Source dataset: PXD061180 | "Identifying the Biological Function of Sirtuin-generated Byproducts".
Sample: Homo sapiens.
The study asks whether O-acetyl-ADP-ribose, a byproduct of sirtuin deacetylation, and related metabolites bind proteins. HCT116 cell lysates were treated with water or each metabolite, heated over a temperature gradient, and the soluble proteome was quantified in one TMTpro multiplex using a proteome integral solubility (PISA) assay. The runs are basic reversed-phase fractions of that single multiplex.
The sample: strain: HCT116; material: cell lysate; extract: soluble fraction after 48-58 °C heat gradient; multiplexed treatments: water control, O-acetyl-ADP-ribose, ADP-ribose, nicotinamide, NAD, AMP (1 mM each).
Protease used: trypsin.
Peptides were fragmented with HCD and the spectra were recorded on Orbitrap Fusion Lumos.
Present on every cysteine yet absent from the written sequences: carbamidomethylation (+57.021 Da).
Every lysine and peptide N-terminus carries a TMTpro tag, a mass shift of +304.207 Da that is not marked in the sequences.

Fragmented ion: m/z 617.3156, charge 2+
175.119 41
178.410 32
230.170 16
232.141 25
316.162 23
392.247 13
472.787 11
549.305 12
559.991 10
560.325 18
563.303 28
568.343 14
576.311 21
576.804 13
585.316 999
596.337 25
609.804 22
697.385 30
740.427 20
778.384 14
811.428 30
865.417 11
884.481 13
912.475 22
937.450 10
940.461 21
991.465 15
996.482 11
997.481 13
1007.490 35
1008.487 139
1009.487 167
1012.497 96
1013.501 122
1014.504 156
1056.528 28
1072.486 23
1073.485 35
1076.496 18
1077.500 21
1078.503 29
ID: SGFTNTM[+15.9949]R (prob. 90%)
Molecular formula: C45[13C]7H85N13[15N]2O17S; Theoretical neutral mass: 1232.6144 Da; Share of listed intensity explained: 50%; Backbone bonds with an ion: 6 of 7; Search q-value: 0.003; From protein: Pyruvate kinase PKM (PKM, P14618); Location: 519-526; Organism: Homo sapiens; Neutral mass: 1232.617 Da; Residues the ladder does not order: G2-F3
Ions assigned: y1 at 175.119 | b1 at 392.247 | a3 at 568.343 | precursor-CH4SO²⁺ at 585.316 | b3 at 596.337 | b4 at 697.385 | y7-CH4SO at 778.384 | b5 at 811.428 | a6 at 884.481 | b6 at 912.475